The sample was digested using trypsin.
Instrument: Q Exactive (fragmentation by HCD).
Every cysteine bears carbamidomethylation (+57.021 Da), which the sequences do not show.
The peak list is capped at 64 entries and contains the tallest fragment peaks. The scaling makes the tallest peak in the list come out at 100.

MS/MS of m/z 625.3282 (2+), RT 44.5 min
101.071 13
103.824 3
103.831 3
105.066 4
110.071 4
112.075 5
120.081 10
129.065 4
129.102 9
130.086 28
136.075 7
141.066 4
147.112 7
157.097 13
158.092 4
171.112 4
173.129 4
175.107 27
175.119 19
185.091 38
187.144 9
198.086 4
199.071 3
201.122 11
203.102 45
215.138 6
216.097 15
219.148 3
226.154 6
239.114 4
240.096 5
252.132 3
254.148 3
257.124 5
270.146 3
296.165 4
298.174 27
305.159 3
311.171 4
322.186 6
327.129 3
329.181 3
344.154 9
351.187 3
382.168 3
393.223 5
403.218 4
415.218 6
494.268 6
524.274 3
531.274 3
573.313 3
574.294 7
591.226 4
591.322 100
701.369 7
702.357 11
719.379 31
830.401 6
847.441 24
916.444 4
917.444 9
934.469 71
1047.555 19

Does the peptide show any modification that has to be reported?
No, none.

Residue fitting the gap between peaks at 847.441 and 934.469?
The difference is 87.028, which corresponds to serine (S), residue mass 87.032.

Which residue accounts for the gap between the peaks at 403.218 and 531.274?
The gap is 128.056, which matches glutamine (Q), residue mass 128.059.

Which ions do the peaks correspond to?
- 175.12: y(1)
- 322.19: y(2)
- 393.22: y(3)
- 494.27: y(4)
- 591.32: y(5)
- 296.17: y(5) 2+
- 719.38: y(6)
- 847.44: y(7)
- 934.47: y(8)
- 1047.56: y(9)
- 524.27: y(9) 2+
- 203.10: b(2)
- 403.22: b(4)
- 531.27: b(5)
- 158.09: y(1)-NH3
- 305.16: y(2)-NH3
- 573.31: y(5)-H2O
- 574.29: y(5)-NH3
- 701.37: y(6)-H2O
- 702.36: y(6)-NH3
- 351.19: y(6)-H2O 2+
- 415.22: y(7)-H2O 2+
- 917.44: y(8)-NH3
- 185.09: b(2)-H2O
- 298.17: b(3)-H2O
- 175.11: a(2)
- 173.13: internal-IS-CO
- 187.14: internal-TI-CO
- 198.09: internal-SQ-H2O
- 201.12: internal-IS
- 215.14: internal-TI
- 216.10: internal-SQ
- 252.13: internal-PTA-H2O
- 257.12: internal-QQ
- 270.15: internal-PTA
- 311.17: internal-ISQ-H2O
- 329.18: internal-ISQ
- 344.15: internal-SQQ
- 101.07: imm. Q
- 120.08: imm. F

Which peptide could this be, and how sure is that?
TTISQQPTAFR
Certainty: 0.99

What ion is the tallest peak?
m/z 591.322 corresponds to y(5), i.e. the last 5 residues (PTAFR), charge 1+.

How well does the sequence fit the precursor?
The calculated m/z equals 625.3304; accordingly, the error equals -3.5 ppm.

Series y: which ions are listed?
y1, y2, y3, y4, y5, y6, y7, y8 and y9.

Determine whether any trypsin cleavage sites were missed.
No, none.